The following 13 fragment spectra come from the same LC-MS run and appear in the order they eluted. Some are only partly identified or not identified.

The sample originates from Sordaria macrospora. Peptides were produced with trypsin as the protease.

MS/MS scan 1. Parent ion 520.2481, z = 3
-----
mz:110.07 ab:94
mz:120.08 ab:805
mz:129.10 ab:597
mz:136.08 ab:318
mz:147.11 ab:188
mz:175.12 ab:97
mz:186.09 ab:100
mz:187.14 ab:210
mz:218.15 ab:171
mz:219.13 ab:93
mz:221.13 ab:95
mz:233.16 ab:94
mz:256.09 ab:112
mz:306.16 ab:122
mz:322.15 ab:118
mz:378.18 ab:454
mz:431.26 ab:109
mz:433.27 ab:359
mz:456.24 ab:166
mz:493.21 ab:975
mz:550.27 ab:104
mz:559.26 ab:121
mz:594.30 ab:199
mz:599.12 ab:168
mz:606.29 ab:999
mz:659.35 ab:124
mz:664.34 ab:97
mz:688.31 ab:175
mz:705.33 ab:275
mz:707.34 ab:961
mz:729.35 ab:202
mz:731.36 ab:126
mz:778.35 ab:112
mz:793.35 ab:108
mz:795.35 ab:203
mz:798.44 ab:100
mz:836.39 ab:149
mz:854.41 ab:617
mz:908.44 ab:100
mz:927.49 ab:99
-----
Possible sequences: {"KSW(+3.99)NGQFTIDC(+57.02)AK": 0.80}
Peak annotations: 120.08 immonium F | 129.10 y1-18 | 147.11 y1 | 186.09 internal GQ | 218.15 y2 | 378.18 y3 | 493.21 y4 | 559.26 b5-18 | 606.29 y5 | 688.31 b6-17 | 705.33 b6 | 707.34 y6 | 836.39 y7-18 | 854.41 y7

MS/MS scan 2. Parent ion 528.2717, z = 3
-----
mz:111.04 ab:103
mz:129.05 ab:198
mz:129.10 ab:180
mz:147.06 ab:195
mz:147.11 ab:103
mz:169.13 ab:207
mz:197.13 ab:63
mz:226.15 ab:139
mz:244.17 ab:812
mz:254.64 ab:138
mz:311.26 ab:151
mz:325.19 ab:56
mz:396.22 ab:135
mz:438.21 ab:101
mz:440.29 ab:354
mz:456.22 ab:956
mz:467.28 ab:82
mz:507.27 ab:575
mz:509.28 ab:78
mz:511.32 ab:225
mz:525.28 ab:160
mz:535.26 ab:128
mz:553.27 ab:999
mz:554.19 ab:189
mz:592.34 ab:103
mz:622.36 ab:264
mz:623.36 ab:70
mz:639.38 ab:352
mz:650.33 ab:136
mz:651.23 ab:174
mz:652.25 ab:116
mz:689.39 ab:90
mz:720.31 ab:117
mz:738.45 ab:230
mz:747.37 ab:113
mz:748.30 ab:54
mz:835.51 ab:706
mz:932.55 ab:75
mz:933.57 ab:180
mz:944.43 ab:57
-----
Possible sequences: {"REST(+79.97)PPPVQAPVPK": 0.55, "RES(+79.97)TPPPVQAPVPK": 0.45}
These differ only in where the modification sits.
Peak annotations under the best match: 129.10 y1-18 | 147.11 y1 | 169.13 internal PV-28 | 197.13 internal PV | 226.15 y2-18 | 244.17 y2 | 325.19 internal PVQ | 396.22 internal PVQA | 440.29 y4 | 456.22 b4-98 | 511.32 y5 | 553.27 b5-98 | 554.19 b4 | 592.34 internal PVQAPV | 622.36 y6-17 | 639.38 y6 | 650.33 b6-98 | 720.31 a6 | 738.45 y7 | 747.37 b7-98 | 748.30 b6 | 835.51 y8 | 932.55 y9 | 944.43 b8

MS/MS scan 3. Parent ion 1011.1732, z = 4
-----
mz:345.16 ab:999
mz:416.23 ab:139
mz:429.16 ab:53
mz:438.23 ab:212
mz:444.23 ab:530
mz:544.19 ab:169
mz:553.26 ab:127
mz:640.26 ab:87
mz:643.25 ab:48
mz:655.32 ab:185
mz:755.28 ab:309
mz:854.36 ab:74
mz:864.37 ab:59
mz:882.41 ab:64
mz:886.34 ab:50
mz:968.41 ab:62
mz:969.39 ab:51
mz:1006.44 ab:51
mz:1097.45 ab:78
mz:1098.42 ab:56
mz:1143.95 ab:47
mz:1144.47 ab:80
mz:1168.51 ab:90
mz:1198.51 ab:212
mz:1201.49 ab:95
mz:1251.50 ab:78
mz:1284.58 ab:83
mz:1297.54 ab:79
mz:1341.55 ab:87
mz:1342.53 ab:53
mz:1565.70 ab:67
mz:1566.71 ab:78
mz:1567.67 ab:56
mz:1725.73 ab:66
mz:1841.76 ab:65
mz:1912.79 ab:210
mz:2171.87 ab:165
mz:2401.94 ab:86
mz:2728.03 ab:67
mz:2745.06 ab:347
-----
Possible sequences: {"C(+57.02)IAVPNPSEDDVNETNDC(+57.02)VADC(+57.02)PKGDGTESGNAN(+0.98)YQK": 0.85}
Mods: carbamidomethylation on C1, carbamidomethylation on C18, carbamidomethylation on C22 and deamidation on N34
Mass error: +1.3 ppm
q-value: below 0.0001
Residues the ladder does not order: C1-A3, P5-N6, S8-D11, N13-E14, T15-N16, D21-C22, P23-K24, G25-E29, S30-A33, Y35-K37
Peak annotations: 345.16 b3 | 416.23 a4 | 429.16 internal PSED | 438.23 y3 | 444.23 b4 | 544.19 internal PSEDD | 553.26 y4 | 640.26 internal PNPSED | 643.25 internal PSEDDV | 655.32 b6 | 882.41 y8 | 1006.44 y19^2 | 1097.45 y30^3 | 1143.95 y21^2 | 1198.51 b11 | 1251.50 y23^2 | 1341.55 y13 | 1342.53 b24-17^2 | 1566.71 y15 | 1841.76 y17 | 1912.79 y18 | 2171.87 y20 | 2728.03 y25-17 | 2745.06 y25

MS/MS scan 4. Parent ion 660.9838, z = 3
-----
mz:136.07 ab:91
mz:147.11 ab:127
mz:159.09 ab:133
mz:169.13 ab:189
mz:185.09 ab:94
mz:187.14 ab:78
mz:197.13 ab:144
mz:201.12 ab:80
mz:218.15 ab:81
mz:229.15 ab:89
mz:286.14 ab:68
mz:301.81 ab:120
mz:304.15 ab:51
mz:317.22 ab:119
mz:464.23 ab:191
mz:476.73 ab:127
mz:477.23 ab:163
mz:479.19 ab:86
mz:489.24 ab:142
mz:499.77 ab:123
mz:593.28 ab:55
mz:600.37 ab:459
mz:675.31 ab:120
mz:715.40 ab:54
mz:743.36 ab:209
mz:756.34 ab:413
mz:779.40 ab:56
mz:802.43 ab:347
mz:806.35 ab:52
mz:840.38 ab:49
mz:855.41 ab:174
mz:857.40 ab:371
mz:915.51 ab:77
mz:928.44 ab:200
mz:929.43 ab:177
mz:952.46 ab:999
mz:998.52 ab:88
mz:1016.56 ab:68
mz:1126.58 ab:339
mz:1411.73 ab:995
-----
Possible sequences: {"KVEVN(+0.98)GDNATPVYEWMK": 0.80}
Peak annotations: 147.11 y1 | 159.09 immonium W | 169.13 internal PV-28 | 197.13 internal PV | 464.23 y3 | 476.73 y7^2 | 479.19 internal YEW | 489.24 internal PVYE | 593.28 y4 | 675.31 internal PVYEW | 743.36 b7 | 756.34 y5 | 806.35 internal PVYEWM | 840.38 b8-17 | 855.41 y6 | 857.40 b8 | 928.44 b9 | 952.46 y7

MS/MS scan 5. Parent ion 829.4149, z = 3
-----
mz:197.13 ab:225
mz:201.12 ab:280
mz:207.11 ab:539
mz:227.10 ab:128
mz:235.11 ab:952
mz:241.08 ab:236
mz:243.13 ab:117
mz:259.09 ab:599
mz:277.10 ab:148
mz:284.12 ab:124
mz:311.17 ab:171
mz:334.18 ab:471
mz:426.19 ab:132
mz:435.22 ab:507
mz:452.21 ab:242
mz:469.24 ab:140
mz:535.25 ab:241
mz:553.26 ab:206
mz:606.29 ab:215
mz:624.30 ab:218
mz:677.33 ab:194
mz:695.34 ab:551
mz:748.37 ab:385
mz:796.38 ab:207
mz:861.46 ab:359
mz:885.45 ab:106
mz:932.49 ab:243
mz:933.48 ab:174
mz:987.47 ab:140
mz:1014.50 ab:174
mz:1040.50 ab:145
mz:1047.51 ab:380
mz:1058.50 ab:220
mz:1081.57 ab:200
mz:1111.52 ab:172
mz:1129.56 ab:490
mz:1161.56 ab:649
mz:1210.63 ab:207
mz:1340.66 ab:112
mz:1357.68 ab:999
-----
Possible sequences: {"AYVTPEGPATAAPVNN(+0.98)ALKETLEE": 0.85, "AYVTPEGPATAAPVN(+0.98)NALKETLEE": 0.10}
These differ only in where the modification sits.
Mods: deamidation on N16
Mass error: +0.2 ppm
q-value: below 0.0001
Residues the ladder does not order: A1-Y2, P5-T10, P13-V14, K19-L22
Peak annotations under the best match: 197.13 internal PV | 201.12 internal VT | 207.11 a2 | 227.10 internal PE | 235.11 b2 | 243.13 internal LE | 259.09 y2-18 | 277.10 y2 | 284.12 internal PEG | 311.17 internal PVN | 334.18 b3 | 426.19 internal PVNN(+0.98) | 435.22 b4 | 452.21 internal PEGPA | 553.26 internal PEGPAT | 748.37 y6 | 861.46 y7 | 932.49 y8 | 987.47 b10 | 1040.50 b11-18 | 1047.51 y9 | 1129.56 b12 | 1161.56 y10 | 1340.66 y12-17 | 1357.68 y12

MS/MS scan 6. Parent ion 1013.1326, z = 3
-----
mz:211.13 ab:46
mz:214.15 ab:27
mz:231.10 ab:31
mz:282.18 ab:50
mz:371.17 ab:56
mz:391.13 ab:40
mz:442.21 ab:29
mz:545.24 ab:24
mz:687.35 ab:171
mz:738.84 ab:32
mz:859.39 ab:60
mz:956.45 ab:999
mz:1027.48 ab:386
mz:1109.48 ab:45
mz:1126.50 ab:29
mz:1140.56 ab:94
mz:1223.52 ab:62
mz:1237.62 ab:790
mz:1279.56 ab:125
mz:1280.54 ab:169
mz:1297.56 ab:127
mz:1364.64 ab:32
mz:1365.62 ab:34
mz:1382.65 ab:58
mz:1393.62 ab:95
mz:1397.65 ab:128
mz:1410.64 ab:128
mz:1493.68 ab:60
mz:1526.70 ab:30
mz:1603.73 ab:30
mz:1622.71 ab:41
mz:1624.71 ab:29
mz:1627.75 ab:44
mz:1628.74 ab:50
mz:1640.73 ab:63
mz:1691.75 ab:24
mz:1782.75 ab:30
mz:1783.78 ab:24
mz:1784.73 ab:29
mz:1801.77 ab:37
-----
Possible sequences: {"QLESFHMD(-18.01)GVNGITEC(+57.02)PIAPGDTFTYR": 0.30, "QLES(-18.01)FHMDGVNGITEC(+57.02)PIAPGDTFTYR": 0.05}
These differ only in where the modification sits.
Peak annotations under the best match: 214.15 a2 | 231.10 internal TE | 282.18 internal PIA | 371.17 internal C(+57.02)PI | 391.13 internal TEC(+57.02) | 442.21 internal C(+57.02)PIA | 687.35 y5 | 859.39 y7 | 956.45 y8 | 1027.48 y9 | 1126.50 b10 | 1140.56 y10 | 1223.52 b11-17 | 1237.62 y11 | 1279.56 b12-18 | 1280.54 b12-17 | 1297.56 b12 | 1382.65 a13 | 1393.62 b13-17 | 1397.65 y12 | 1410.64 b13 | 1493.68 b14-18 | 1526.70 y13 | 1627.75 y14 | 1628.74 y14 M+1 | 1640.73 b15 | 1782.75 b16-18

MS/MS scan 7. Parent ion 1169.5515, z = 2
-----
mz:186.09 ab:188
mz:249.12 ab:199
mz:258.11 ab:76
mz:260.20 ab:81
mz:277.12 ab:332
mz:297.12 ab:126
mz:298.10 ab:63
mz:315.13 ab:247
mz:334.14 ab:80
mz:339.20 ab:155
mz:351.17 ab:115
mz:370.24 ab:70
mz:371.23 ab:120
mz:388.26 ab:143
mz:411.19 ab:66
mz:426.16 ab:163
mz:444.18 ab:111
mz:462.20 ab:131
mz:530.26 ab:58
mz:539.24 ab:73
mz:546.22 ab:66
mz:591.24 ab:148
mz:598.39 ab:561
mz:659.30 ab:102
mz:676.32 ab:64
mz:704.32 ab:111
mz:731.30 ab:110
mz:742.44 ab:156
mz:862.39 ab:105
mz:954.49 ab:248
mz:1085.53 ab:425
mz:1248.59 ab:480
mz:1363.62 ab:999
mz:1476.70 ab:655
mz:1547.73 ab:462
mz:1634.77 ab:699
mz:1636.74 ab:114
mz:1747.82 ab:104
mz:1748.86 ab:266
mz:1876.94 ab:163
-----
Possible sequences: {"FEGQELSAIDYMD(-18.01)DGSPIQLK": 0.45, "FEGQELSAIDYMDD(-18.01)GSPIQLK": 0.45}
These differ only in where the modification sits.
Peak annotations under the best match: 186.09 internal GQ | 249.12 a2 | 258.11 internal QE | 260.20 y2 | 277.12 b2 | 297.12 internal EGQ-18 | 315.13 internal EGQ | 334.14 b3 | 339.20 internal PIQ | 370.24 y3-18 | 371.23 y3-17 | 388.26 y3 | 462.20 b4 | 591.24 b5 | 598.39 y5 | 676.32 a6 | 704.32 b6 | 742.44 y7 | 862.39 b8 | 954.49 y9 | 1085.53 y10 | 1248.59 y11 | 1363.62 y12 | 1476.70 y13 | 1547.73 y14 | 1634.77 y15

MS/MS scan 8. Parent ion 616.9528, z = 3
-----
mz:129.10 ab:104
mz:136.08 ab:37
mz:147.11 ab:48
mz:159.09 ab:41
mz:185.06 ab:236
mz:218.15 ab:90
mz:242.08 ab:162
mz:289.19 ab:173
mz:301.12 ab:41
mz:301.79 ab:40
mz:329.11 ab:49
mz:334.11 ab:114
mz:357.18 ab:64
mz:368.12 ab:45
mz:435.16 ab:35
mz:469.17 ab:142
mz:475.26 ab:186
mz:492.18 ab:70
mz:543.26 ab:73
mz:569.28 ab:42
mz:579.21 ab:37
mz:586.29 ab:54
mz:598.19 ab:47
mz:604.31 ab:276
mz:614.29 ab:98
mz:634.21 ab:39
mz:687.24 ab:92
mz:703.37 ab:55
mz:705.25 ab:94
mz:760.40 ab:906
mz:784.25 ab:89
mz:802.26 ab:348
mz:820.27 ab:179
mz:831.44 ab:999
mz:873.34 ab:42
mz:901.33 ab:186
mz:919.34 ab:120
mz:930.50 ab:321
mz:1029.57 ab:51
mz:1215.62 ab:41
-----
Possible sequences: {"SN(-17.03)GSGTM(+15.99)ADVVAGVEWAAK": 0.75}
Peak annotations: 147.11 y1 | 159.09 immonium W | 185.06 b2 | 218.15 y2 | 242.08 b3 | 289.19 y3 | 301.12 a4 | 329.11 b4 | 334.11 internal M(+15.99)AD | 357.18 internal AGVE | 368.12 b5-18 | 435.16 internal TM(+15.99)AD | 469.17 b6-18 | 475.26 y4 | 586.29 y5-18 | 604.31 y5 | 634.21 b7 | 687.24 b8-18 | 703.37 y6 | 705.25 b8 | 760.40 y7 | 802.26 b9-18 | 820.27 b9 | 831.44 y8 | 901.33 b10-18 | 919.34 b10 | 930.50 y9 | 1029.57 y10

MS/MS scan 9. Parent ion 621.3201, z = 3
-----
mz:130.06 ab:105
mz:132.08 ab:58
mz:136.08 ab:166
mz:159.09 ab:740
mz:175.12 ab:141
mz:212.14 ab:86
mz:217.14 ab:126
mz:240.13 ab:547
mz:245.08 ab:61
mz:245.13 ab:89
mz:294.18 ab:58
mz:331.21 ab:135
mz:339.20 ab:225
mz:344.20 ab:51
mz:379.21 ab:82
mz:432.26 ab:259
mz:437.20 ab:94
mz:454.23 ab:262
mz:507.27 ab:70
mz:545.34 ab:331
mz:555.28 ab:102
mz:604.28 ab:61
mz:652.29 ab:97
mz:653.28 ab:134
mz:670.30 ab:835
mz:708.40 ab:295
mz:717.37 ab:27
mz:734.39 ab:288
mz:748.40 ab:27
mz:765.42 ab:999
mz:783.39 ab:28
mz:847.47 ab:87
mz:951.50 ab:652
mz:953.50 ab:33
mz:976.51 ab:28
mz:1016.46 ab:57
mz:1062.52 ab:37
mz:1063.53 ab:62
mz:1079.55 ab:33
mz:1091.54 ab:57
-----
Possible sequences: {"(+26.02)-VNVDTDLQWGYLTGVR": 0.90}
Mods: an acetaldehyde adduct on the N-terminus
Mass error: +0.8 ppm
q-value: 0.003
Residues the ladder does not order: V1-N2, G14-V15
Peak annotations: 136.08 immonium Y | 159.09 immonium W | 175.12 y1 | 212.14 a2 | 240.13 b2 | 331.21 y3 | 339.20 b3 | 432.26 y4 | 437.20 b4-17 | 454.23 b4 | 545.34 y5 | 555.28 b5 | 652.29 b6-18 | 653.28 b6-17 | 670.30 b6 | 708.40 y6 | 748.40 y7-17 | 765.42 y7 | 783.39 b7 | 951.50 y8

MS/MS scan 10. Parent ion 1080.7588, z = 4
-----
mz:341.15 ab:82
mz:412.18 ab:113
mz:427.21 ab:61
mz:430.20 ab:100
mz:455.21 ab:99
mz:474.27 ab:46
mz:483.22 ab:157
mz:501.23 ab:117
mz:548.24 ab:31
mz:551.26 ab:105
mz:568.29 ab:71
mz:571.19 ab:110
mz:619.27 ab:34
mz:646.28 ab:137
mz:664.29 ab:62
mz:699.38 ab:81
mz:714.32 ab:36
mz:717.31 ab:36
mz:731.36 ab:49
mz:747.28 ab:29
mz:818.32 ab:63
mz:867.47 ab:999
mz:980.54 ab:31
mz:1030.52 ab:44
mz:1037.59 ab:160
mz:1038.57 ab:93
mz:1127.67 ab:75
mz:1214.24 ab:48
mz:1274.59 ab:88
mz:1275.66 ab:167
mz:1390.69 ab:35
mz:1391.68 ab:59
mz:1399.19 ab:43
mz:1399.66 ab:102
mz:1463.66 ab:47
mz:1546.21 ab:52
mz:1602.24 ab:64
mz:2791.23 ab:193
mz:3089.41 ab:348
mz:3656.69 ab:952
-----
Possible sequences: {"AGETAAYPGNWLYETWSESDLKEW(+31.99)LDTHGIPAPQPTTR": 0.15, "AGETAAYPGNWLYETW(+31.99)SESDLKEWLDTHGIPAPQPTTR": 0.15}
These differ only in where the modification sits.
Peak annotations under the best match: 341.15 b4-18 | 412.18 b5-18 | 430.20 b5 | 455.21 internal PGNW | 474.27 y4 | 483.22 b6-18 | 501.23 b6 | 548.24 internal W(+31.99)LDT | 568.29 internal PGNWL | 646.28 b7-18 | 664.29 b7 | 699.38 y6 | 867.47 y8 | 980.54 y9 | 1037.59 y10 | 1275.66 y12 | 1390.69 y13 | 1399.19 y24^2 | 3089.41 y26 | 3656.69 y31

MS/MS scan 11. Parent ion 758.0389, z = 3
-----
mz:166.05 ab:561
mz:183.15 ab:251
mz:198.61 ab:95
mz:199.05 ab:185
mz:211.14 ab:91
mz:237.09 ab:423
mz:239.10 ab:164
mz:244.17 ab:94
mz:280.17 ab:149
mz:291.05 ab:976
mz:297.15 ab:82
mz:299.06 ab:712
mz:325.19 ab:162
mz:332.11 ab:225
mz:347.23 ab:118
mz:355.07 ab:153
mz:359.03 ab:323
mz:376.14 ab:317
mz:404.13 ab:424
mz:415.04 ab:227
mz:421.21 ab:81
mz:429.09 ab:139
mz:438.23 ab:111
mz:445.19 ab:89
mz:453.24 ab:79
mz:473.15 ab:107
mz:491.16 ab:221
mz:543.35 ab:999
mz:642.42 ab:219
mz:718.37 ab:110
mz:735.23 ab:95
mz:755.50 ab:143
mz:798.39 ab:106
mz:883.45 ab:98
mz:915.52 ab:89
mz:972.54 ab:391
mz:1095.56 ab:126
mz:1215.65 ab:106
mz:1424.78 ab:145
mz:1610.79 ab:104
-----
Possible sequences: {"C(+39.99)M(+15.99)ISEDIPLNQGC(+57.02)LVPVTVK": 0.90}
Mods: cyclised carbamidomethylation on C1, oxidation on M2 and carbamidomethylation on C13
Mass error: -0.0 ppm
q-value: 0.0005
Residues the ladder does not order: C1-M2, E5-D6, P8-Q11, P16-V17, T18-K20
Peak annotations: 183.15 internal IP-28 | 211.14 internal IP | 291.05 b2 | 325.19 internal PLN | 332.11 internal SED | 347.23 y3 | 376.14 a3 | 404.13 b3 | 453.24 internal PLNQ | 473.15 b4-18 | 491.16 b4 | 543.35 y5 | 642.42 y6 | 735.23 b6 | 755.50 y7 | 915.52 y8 | 972.54 y9 | 1424.78 y13

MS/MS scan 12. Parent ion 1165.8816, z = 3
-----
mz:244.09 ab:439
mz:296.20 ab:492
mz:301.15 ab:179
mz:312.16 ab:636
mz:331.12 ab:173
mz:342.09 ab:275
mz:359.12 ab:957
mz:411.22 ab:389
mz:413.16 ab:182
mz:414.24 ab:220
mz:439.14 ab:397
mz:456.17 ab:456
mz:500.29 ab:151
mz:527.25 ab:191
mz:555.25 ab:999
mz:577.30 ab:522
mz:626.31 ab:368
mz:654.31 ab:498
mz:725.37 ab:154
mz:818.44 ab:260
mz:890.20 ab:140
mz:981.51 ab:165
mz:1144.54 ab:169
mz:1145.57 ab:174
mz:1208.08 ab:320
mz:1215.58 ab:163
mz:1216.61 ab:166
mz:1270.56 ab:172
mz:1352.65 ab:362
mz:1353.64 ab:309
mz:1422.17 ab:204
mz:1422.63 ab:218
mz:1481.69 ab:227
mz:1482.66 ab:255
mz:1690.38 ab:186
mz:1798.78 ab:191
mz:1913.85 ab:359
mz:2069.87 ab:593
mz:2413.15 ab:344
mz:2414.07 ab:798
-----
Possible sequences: {"DQDPVVGSGEVPVFGVDMWEHAYYLQYLN(-17.03)GK": 0.40}
Peak annotations: 296.20 internal PVV | 301.15 y3 | 312.16 internal DPV | 331.12 a3 | 342.09 b3-17 | 359.12 b3 | 411.22 internal DPVV | 414.24 y4 | 439.14 b4-17 | 456.17 b4 | 500.29 internal PVFGV | 527.25 a5 | 555.25 b5 | 577.30 y5 | 626.31 a6 | 654.31 b6 | 818.44 y7 | 981.51 y8 | 1352.65 y11 | 1481.69 y12 | 1913.85 y15 | 2413.15 y20

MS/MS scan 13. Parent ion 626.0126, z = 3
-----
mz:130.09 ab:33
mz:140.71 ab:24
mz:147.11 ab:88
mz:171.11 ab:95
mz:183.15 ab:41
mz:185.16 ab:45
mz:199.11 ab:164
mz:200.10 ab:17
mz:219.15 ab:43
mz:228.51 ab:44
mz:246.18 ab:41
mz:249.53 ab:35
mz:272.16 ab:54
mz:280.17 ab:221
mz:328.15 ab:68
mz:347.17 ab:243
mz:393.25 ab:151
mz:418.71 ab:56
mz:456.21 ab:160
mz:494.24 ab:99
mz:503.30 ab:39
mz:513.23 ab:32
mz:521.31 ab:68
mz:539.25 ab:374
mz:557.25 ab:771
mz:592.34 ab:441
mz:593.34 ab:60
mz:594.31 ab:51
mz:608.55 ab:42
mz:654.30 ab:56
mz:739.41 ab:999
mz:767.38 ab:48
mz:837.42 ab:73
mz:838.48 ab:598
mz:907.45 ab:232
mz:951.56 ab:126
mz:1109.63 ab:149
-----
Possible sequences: {"(+26.02)-TAEQTPLSALVFAQFVK": 0.90}
Mods: an acetaldehyde adduct on the N-terminus
Mass error: +0.9 ppm
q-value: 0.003
Residues the ladder does not order: T1-A2, S8-A9
Peak annotations: 130.09 y1-17 | 147.11 y1 | 171.11 a2 | 199.11 b2 | 246.18 y2 | 272.16 internal LSA | 328.15 b3 | 347.17 internal FAQ | 393.25 y3 | 456.21 b4 | 494.24 internal FAQF | 503.30 y9-17^2 | 521.31 y4 | 539.25 b5-18 | 557.25 b5 | 592.34 y5 | 654.30 b6 | 739.41 y6 | 767.38 b7 | 838.48 y7 | 907.45 b9-18 | 951.56 y8 | 1109.63 y10